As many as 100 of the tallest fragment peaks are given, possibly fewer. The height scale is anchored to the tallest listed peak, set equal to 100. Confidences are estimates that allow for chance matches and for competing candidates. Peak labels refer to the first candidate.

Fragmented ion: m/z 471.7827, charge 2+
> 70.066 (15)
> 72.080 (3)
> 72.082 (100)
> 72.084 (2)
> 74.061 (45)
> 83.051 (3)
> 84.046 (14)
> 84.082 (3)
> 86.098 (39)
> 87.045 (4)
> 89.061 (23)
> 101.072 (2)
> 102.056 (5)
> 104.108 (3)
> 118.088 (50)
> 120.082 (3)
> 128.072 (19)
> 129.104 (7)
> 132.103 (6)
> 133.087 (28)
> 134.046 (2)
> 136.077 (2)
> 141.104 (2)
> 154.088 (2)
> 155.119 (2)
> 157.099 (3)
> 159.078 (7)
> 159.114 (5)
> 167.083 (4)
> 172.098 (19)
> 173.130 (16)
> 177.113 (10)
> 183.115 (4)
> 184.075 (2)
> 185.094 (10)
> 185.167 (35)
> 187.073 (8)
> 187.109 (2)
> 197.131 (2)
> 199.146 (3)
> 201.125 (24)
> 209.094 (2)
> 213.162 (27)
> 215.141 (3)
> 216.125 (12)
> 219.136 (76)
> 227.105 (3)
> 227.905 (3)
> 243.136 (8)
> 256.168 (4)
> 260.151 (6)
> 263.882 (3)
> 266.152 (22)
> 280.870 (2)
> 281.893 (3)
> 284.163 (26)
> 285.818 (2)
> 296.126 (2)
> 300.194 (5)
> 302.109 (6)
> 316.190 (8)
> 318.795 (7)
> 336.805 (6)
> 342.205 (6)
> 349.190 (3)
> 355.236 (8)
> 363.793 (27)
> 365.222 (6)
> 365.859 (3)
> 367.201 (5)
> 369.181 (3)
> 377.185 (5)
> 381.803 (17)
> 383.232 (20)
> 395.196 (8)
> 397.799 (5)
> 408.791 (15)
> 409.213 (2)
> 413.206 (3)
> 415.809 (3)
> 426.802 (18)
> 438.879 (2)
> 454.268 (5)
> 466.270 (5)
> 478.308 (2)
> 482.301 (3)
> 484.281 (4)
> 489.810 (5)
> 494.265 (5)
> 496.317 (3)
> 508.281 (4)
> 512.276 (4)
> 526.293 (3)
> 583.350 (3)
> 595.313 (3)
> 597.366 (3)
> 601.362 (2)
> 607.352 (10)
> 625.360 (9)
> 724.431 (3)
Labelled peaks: 118.088 -> y1 +V; 219.136 -> y2 +T; 601.362 -> y6; 213.162 -> b2 +VL; 342.205 -> b3 +E; 526.293 -> b5 +PS; 625.360 -> b6 +V; 724.431 -> b7 +V; 201.125 -> y2-H2O; 300.194 -> y3-H2O; 583.350 -> y6-H2O; 508.281 -> b5-H2O; 607.352 -> b6-H2O; 185.167 -> a2; 597.366 -> a6; 266.152 -> int(PSV-H2O); 284.163 -> int(PSV); 383.232 -> int(PSVV); 413.206 -> int(EPSV); 484.281 -> int(PSVVT); 70.066 -> imm(P); 72.080 -> imm(V); 74.061 -> imm(T); 84.046 -> imm(E-H2O); 86.098 -> imm(L/I); 102.056 -> imm(E)
ID: VLEPSVVTV (very high)
Formula: C43H75N9O14 | Monoisotopic mass: 941.5433 Da | Precursor error: +7.9 ppm | Matched intensity: 45% | Bonds covered: 6 of 8 | Observed mass: 941.551 Da | Residues the ladder does not order: V1-L2, P4-S5

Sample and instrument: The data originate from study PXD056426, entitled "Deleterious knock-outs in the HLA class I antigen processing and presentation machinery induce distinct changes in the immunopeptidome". Source species: Homo sapiens. The sample: strain: HAP1; material: cultured cells; extract: HLA class I immunopeptides (W6/32 immunoprecipitation). The spectra come from peptides that were not subjected to protease digestion. Instrument: Q Exactive HF (fragmentation by HCD).